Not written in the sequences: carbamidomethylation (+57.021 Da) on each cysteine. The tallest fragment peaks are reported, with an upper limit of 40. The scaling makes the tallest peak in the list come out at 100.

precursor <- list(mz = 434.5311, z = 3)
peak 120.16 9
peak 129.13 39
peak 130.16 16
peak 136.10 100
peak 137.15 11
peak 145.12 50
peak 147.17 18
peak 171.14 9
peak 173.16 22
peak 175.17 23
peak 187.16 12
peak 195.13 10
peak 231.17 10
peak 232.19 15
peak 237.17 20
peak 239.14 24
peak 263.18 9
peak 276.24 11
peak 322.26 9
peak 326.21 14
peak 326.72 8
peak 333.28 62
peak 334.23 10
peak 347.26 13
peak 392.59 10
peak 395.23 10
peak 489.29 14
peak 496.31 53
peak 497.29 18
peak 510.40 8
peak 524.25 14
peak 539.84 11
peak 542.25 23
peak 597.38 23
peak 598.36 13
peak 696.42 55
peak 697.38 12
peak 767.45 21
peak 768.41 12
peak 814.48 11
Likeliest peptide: THSSEYTYGTR (99%)
PTMs: none; Molecular formula: C55H80N16O21; Calculated monoisotopic mass: 1300.5684 Da; Precursor error: +2.4 ppm; Backbone bonds with an ion: 8 of 10; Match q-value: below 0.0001; Protein's organism: Nitrosopumilus maritimus; Neutral mass: 1300.571 Da; Residues whose order the peaks leave open: T1-H2, S4-E5
Identified fragments: 175.17 y1; 276.24 y2; 333.28 y3; 496.31 y4; 597.38 y5; 239.14 b2; 120.16 b2^2; 326.21 b3; 542.25 b5; 136.10 Y immonium; 497.29 y4 M+1

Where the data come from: Organism of origin: Nitrosopumilus maritimus SCM1. Experimental condition: strain: SCM1; material: whole cells; medium: trace metal clean medium with 1 mM ammonia. Proteolysis: trypsin. The instrument was Orbitrap Fusion. Fragment tolerance: 0.5 m/z.